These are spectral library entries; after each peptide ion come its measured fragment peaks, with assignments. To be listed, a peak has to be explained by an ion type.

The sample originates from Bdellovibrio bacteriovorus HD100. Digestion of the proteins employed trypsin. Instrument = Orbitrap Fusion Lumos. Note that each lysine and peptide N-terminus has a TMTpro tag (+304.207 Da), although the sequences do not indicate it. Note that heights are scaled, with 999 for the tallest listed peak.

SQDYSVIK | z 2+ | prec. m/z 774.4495
305.214 [248] "whole tag"
364.251 [37] "a1+"
392.246 [347] "b1+"
451.320 [999] "y1+"
492.310 [66] "a2+"
514.805 [368] "y6++"
520.304 [220] "b2+"
564.404 [697] "y2+"
635.331 [949] "b3+"
663.473 [278] "y3+"
750.503 [361] "y4+"
765.444 [202] "p-H2O++"
770.401 [85] "a4+"
798.394 [384] "b4+"
857.432 [70] "a5+"
867.411 [143] "b5-H2O+"
885.426 [620] "b5+"
913.567 [522] "y5+"
956.498 [199] "a6+"
966.485 [270] "b6-H2O+"
984.496 [793] "b6+"
1028.594 [182] "y6+"
1079.568 [37] "b7-H2O+"
1097.578 [738] "b7+"
1139.636 [44] "y7-NH3+"
1156.652 [141] "y7+"
Estimated confidence: 0.99

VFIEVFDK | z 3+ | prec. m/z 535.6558
120.081 [548] "imm. F"
305.215 [208] "whole tag"
404.281 [316] "b1+"
451.320 [461] "y1+"
551.351 [800] "b2+"
566.347 [662] "y2+"
664.436 [529] "b3+"
713.414 [427] "y3+"
765.486 [133] "a4+"
793.477 [999] "b4+"
892.547 [121] "b5+"
Estimated confidence: 0.99

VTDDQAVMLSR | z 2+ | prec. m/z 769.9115
245.124 [79] "y2-NH3+"
262.151 [72] "y2+"
299.170 [31] "int QAV"
305.214 [114] "whole tag"
358.208 [80] "y3-NH3+"
375.234 [53] "y3+"
376.288 [170] "a1+"
404.283 [393] "b1+"
489.247 [35] "y4-NH3+"
505.327 [75] "b2+"
506.275 [110] "y4+"
605.341 [49] "y5+"
620.357 [219] "b3+"
676.380 [86] "y6+"
735.384 [304] "b4+"
760.902 [169] "p-H2O++"
786.426 [59] "y7-H2O+"
787.412 [62] "y7-NH3+"
804.438 [999] "y7+"
863.442 [130] "b5+"
902.441 [27] "y8-NH3+"
906.482 [27] "a6+"
919.464 [648] "y8+"
934.479 [322] "b6+"
1005.553 [39] "a7+"
1017.468 [29] "y9-NH3+"
1033.547 [223] "b7+"
1034.491 [101] "y9+"
1117.531 [31] "y10-H2O+"
1135.537 [469] "y10+"
1164.581 [139] "b8+"
Estimated confidence: 0.99

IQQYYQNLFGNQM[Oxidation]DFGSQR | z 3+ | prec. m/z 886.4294
120.080 [74] "imm. F"
136.075 [595] "imm. Y"
175.118 [75] "y1+"
243.108 [112] "int QN"
292.128 [139] "int QY"
303.177 [60] "y2+"
305.214 [36] "whole tag"
390.209 [60] "y3+"
390.303 [77] "a1+"
406.171 [94] "int YQN"
418.298 [353] "b1+"
447.230 [271] "y4+"
546.356 [387] "b2+"
594.298 [388] "y5+"
646.422 [64] "a3+"
674.415 [999] "b3+"
709.324 [170] "y6+"
792.363 [117] "y7-CH4SO+"
809.483 [153] "a4+"
820.448 [52] "b4-NH3+"
837.478 [858] "b4+"
856.358 [85] "y7+"
920.417 [75] "y8-CH4SO+"
972.546 [66] "a5+"
984.412 [41] "y8+"
1000.539 [406] "b5+"
1034.463 [87] "y9-CH4SO+"
1091.483 [418] "y10-CH4SO+"
1098.454 [51] "y9+"
1128.599 [127] "b6+"
1138.453 [49] "y10-NH3+"
1155.481 [238] "y10+"
1238.552 [328] "y11-CH4SO+"
1242.643 [160] "b7+"
1302.549 [154] "y11+"
1351.636 [57] "y12-CH4SO+"
1355.728 [48] "b8+"
1465.677 [68] "y13-CH4SO+"
Estimated confidence: 0.99

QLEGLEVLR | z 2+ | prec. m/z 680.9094
175.118 [561] "y1+"
271.176 [140] "y2-NH3+"
300.155 [115] "int LEG"
305.213 [277] "whole tag"
370.244 [68] "y3-NH3+"
387.270 [466] "y3+"
405.278 [142] "a1+"
433.272 [504] "b1+"
516.311 [82] "y4+"
546.355 [203] "b2+"
671.905 [143] "p-H2O++"
672.395 [102] "p-NH3++"
675.398 [360] "b3+"
686.417 [999] "y6+"
732.418 [621] "b4+"
815.461 [192] "y7+"
817.510 [65] "a5+"
845.503 [319] "b5+"
928.542 [469] "y8+"
946.552 [78] "a6+"
974.545 [869] "b6+"
1073.613 [317] "b7+"
Estimated confidence: 0.99